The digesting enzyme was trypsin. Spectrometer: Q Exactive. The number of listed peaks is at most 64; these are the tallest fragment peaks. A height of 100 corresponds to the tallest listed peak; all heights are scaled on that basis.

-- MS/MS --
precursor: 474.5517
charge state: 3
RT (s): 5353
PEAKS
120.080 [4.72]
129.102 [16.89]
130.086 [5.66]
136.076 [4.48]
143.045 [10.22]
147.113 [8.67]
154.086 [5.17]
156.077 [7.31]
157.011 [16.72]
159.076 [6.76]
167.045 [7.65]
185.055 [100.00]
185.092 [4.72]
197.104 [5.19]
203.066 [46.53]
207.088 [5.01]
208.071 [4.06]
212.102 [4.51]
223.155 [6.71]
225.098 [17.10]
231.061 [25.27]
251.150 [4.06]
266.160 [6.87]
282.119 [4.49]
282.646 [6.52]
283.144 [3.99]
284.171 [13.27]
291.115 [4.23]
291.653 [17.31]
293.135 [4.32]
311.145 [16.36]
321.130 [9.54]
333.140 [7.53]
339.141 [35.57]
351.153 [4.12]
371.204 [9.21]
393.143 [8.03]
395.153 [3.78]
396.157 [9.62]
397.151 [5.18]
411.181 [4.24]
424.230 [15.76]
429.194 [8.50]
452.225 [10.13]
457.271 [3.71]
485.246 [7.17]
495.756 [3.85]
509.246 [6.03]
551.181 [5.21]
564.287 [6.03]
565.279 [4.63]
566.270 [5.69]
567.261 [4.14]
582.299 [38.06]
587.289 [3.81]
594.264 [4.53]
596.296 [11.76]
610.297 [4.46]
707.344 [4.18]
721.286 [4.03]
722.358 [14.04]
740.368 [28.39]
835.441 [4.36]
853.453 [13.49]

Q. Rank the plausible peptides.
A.
1. DDGGSHIGTPNSHK 99%

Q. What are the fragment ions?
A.
a2 203.066
y5 582.299
internal NSH 339.141
y7 740.368
b2 231.061
y5²⁺ 291.653
y1-H2O 129.102
y7-H2O 722.358
y8 853.453
y2 284.171
y12²⁺ 596.296
internal NSH-H2O 321.130
y3 371.204
y1 147.113
y4 485.246
y2-H2O 266.160
y5-H2O²⁺ 282.646
y5-H2O 564.287
y1-NH3 130.086
b6-H2O 551.181
internal GSH 282.119
y8-H2O 835.441
b8-H2O 721.286
y9²⁺ 495.756
y12-H2O²⁺ 587.289